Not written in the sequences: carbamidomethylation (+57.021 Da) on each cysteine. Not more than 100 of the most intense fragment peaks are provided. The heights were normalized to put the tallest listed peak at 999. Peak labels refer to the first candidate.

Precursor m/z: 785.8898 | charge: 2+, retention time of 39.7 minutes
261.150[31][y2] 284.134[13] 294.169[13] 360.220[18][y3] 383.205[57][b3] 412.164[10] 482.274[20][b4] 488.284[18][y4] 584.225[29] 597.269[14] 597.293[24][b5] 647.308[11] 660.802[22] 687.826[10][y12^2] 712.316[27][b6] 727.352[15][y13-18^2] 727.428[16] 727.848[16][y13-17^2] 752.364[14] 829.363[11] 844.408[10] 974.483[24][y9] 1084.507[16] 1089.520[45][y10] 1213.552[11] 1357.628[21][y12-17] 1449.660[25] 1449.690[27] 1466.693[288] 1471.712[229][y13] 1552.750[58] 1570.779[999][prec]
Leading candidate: VPWVDDNGTVQVNK (very strong)
Elemental formula: C69H107N19O23
Monoisotopic mass: 1569.7787 Da
Mass error: -8.7 ppm
Intensity explained: 73%
Bonds covered: 9 of 13
Neutral mass: 1569.765 Da

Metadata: The protein sample was treated with trypsin for digestion.